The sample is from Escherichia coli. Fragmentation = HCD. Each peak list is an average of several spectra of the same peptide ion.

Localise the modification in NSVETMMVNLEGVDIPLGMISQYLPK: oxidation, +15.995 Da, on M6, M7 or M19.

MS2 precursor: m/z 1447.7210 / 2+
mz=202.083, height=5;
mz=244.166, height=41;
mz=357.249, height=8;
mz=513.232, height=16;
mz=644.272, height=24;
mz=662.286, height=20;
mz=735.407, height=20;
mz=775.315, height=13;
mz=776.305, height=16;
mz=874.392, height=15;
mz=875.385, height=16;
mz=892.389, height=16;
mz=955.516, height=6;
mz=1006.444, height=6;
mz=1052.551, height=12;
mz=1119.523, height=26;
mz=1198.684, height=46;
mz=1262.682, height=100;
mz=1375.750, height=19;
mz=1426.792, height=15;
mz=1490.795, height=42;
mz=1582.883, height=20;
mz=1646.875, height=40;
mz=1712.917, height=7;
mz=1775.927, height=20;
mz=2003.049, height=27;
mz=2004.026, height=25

Localized to M19: NSVETMMVNLEGVDIPLGM[Oxidation]ISQYLPK. What is seen for y11 at 1262.682, y13 at 1490.795 and y15 at 1646.875 fits M19 and does not fit M7. With the modification on M19 there is a fit to y11 at 1262.682, y13 at 1490.795 and y15 at 1646.875; with it on M6 there is not.

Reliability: 0.99
Ions assigned:
y2	244.166
y3	357.249
y6	735.407
y9	1052.551
y11	1262.682
y12	1375.750
y13	1490.795
y15	1646.875
y16	1775.927
y18	2003.049
b2	202.083
b6	662.286
b8	892.389
b9	1006.444
b10	1119.523
y11-CH4SO	1198.684
y13-CH4SO	1426.792
y15-CH4SO	1582.883
b5-H2O	513.232
b6-H2O	644.272
b7-H2O	775.315
b7-NH3	776.305
b8-H2O	874.392
b8-H2O+i	875.385
y18+i	2004.026